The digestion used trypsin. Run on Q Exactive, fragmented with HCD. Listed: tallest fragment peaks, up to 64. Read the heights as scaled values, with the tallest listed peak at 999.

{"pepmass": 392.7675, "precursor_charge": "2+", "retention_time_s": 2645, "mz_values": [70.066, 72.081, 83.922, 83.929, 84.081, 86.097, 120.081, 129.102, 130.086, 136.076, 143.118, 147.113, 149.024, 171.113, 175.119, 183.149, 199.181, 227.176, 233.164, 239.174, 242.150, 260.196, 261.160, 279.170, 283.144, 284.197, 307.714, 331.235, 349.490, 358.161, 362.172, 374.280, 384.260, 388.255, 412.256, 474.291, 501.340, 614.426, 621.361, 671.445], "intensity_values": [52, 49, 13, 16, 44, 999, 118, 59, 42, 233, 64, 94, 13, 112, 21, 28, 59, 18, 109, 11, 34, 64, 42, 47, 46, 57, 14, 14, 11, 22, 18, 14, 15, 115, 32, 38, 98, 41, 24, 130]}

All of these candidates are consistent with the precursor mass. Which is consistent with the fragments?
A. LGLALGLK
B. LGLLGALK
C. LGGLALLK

Option: B; peptide: LGLLGALK.

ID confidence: 0.99
Peak assignments: 84.081 (imm K-NH3) | 86.097 (imm L/I) | 129.102 (y1-H2O) | 130.086 (y1-NH3) | 143.118 (a2) | 147.113 (y1) | 171.113 (b2) | 199.181 (internal LL-CO) | 227.176 (internal LL) | 242.150 (internal LGA) | 260.196 (y2) | 284.197 (b3) | 307.714 (y6++) | 331.235 (y3) | 388.255 (y4) | 501.340 (y5) | 614.426 (y6) | 671.445 (y7)